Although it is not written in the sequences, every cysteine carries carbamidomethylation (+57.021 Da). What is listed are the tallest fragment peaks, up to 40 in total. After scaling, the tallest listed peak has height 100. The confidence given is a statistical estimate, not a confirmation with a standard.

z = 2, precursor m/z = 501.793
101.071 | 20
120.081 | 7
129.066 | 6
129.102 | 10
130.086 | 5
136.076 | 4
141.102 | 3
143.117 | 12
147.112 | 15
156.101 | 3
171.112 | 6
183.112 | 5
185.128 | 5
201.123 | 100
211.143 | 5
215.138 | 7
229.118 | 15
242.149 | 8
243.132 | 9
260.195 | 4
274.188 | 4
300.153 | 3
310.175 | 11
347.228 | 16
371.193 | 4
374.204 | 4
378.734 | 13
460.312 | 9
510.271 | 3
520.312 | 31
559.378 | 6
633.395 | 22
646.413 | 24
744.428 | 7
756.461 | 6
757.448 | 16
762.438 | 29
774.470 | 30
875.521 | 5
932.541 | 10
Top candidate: DIQSVISLK
Confidence: 0.99
Close rivals: none found
Calculated mass: 1001.5757 Da
Backbone bonds with an ion: 7 of 8
From protein: Phosphoribosylformylglycinamidine synthase (purL, A0A6N2TJN0)
Measured neutral mass: 1001.571 Da
Order not fixed by the main ion series: D1-I2
Matched peaks:
101.071 | 20 [imm(Q)]
120.081 | 7 [n/a]
129.066 | 6 [n/a]
129.102 | 10 [y_1-18]
130.086 | 5 [y_1-17]
136.076 | 4 [n/a]
141.102 | 3 [n/a]
143.117 | 12 [n/a]
147.112 | 15 [y_1]
156.101 | 3 [n/a]
171.112 | 6 [n/a]
183.112 | 5 [n/a]
185.128 | 5 [n/a]
201.123 | 100 [a_2]
211.143 | 5 [n/a]
215.138 | 7 [n/a]
229.118 | 15 [b_2]
242.149 | 8 [internal IQ]
243.132 | 9 [n/a]
260.195 | 4 [y_2]
274.188 | 4 [n/a]
300.153 | 3 [n/a]
310.175 | 11 [n/a]
347.228 | 16 [y_3]
371.193 | 4 [n/a]
374.204 | 4 [n/a]
378.734 | 13 [y_7-18(2+)]
460.312 | 9 [y_4]
510.271 | 3 [n/a]
520.312 | 31 [n/a]
559.378 | 6 [y_5]
633.395 | 22 [n/a]
646.413 | 24 [y_6]
744.428 | 7 [n/a]
756.461 | 6 [y_7-18]
757.448 | 16 [y_7-17]
762.438 | 29 [n/a]
774.470 | 30 [y_7]
875.521 | 5 [n/a]
932.541 | 10 [n/a]

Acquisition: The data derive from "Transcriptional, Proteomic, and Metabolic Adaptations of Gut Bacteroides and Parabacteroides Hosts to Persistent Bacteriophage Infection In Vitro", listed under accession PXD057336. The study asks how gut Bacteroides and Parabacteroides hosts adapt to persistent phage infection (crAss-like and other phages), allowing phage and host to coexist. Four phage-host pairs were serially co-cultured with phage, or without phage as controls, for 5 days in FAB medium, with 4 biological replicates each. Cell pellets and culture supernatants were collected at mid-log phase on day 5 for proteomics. Peptides were generated by digestion with trypsin. Fragment spectra were generated by HCD and measured on Orbitrap Exploris 480.